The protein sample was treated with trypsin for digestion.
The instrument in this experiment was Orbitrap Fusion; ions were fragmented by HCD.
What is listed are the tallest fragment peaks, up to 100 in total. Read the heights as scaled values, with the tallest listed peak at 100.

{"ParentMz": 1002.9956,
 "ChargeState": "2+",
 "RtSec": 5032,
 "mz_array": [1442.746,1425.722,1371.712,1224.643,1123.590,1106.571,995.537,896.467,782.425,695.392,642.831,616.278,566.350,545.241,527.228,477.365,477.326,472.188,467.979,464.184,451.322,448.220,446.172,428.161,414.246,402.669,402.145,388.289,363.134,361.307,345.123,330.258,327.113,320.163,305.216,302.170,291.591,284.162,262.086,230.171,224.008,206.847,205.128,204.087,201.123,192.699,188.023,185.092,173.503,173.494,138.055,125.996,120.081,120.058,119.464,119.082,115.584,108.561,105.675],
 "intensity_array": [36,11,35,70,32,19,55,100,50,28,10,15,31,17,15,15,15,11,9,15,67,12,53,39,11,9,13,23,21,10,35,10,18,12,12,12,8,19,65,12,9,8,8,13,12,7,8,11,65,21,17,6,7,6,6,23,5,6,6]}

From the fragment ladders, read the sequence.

Neutral precursor mass: 2003.977 Da, from m/z 1002.9956 at charge 2+.

In the y series, reading runs from the C-terminus and begins at water plus a proton (19.018):
y1 451.322: +432.304 = K(+304.21)
y2 566.350: +115.028 = D
y3 695.392: +129.042 = E
y4 782.425: +87.033 = S
y5 896.467: +114.042 = N
y6 995.537: +99.070 = V
y7 1123.590: +128.053 = Q
y8 1224.643: +101.053 = T
y9 1371.712: +147.069 = F
y10 1442.746: +71.034 = A
Step from the final y ion to the whole peptide (MH+): 562.24 = residues left unassigned

Beginning at a proton (1.007), read the b ions from the N-terminus:
b2 262.086: +261.079 = a gap that fits C(+57.02) + T, or M(+15.99) + N (order open)
b3 363.134: +101.048 = T
b4 464.184: +101.050 = T

From b 464.184, y 1442.746 and the neutral mass: 99.06 = V

From these steps alone: {261.079}TTVAFTQVNSEDK[+304.2071].

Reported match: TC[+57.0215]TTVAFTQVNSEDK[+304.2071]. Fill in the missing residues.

TC[+57.0215] weighs 261.078, for the gap of 261.079.
Its calculated mass is 2003.979 Da, and the precursor gives 2003.977.

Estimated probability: 99%
Assignments:
- 120.08: immonium F
- 201.12: int TV
- 262.09: b2
- 284.16: int TTV-H2O
- 302.17: int TTV
- 305.22: cleaved tag
- 320.16: int AFT
- 345.12: b3-H2O
- 363.13: b3
- 446.17: b4-H2O
- 448.22: int AFTQ
- 451.32: y1
- 464.18: b4
- 545.24: b5-H2O
- 566.35: y2
- 616.28: b6-H2O
- 695.39: y3
- 782.43: y4
- 896.47: y5
- 995.54: y6
- 1106.57: y7-NH3
- 1123.59: y7
- 1224.64: y8
- 1371.71: y9
- 1425.72: y10-NH3
- 1442.75: y10